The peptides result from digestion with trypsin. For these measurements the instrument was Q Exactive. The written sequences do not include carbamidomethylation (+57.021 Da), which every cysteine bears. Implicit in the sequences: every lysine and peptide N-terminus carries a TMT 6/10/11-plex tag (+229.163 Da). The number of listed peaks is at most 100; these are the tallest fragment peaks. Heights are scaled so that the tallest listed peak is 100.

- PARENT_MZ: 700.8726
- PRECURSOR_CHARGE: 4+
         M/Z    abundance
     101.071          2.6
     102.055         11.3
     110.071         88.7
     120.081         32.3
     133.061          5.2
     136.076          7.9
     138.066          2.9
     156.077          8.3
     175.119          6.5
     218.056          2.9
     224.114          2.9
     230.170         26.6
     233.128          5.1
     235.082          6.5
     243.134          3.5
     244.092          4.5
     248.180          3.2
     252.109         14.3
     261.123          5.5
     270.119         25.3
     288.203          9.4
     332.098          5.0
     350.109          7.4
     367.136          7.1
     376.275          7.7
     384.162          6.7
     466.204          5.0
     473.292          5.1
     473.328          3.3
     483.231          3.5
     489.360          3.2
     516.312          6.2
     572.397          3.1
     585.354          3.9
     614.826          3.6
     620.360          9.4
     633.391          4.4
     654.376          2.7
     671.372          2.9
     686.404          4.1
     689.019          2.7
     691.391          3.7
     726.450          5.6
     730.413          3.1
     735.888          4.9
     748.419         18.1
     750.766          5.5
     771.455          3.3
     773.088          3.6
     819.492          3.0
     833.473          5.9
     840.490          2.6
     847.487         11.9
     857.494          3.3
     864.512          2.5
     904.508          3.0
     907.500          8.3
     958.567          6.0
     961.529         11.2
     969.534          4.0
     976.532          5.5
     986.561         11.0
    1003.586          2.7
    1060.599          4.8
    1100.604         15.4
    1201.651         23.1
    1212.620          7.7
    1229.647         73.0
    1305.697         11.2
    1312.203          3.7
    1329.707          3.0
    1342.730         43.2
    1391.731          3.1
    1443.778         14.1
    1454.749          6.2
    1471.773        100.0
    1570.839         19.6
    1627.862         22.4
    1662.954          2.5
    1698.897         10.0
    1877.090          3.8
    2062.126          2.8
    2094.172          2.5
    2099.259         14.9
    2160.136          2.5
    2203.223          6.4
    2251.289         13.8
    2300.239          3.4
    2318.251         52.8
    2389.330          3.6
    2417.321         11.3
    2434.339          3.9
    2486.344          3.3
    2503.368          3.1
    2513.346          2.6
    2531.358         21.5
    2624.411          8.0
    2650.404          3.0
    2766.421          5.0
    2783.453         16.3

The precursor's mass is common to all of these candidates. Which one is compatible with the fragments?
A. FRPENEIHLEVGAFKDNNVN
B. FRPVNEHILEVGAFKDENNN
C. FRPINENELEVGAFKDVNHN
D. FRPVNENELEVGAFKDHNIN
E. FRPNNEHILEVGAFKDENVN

C, i.e. FRPINENELEVGAFKDVNHN. Matching b and y ions: 2 for A, 2 for B, 18 for C, 4 for D and 3 for E.

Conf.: secure, 99%
Interpreted peaks:
- y1 +N, 133.061
- y2 +H, 270.119
- y3 +N, 384.162
- y4 +V, 483.231
- y10, 1329.707
- y19^2, 1212.620
- b6, 986.561
- b7 +N, 1100.604
- b8 +E, 1229.647
- b9 +L, 1342.730
- b10 +E, 1471.773
- b11 +V, 1570.839
- b12 +G, 1627.862
- b13 +A, 1698.897
- b15 +FK, 2203.223
- b16 +D, 2318.251
- b17 +V, 2417.321
- b18 +N, 2531.358
- y2-18, 252.109
- y3-17, 367.136
- y4-17, 466.204
- b2-17, 516.312
- b4-17, 726.450
- b5-17, 840.490
- b6-17, 969.534
- b10-17, 1454.749
- b16-18, 2300.239
- b18-18, 2513.346
- b19-18, 2650.404
- a6, 958.567
- a8, 1201.651
- a10, 1443.778
- a17, 2389.330
- a18, 2503.368
- int. EL, 243.134
- int. NE, 244.092
- int. KD, 473.292
- int. FKD, 620.360
- int. GAFK, 633.391
- int. KDVN, 686.404
- immonium E, 102.055
- immonium H, 110.071
- immonium F, 120.081
- cleaved tag, 230.170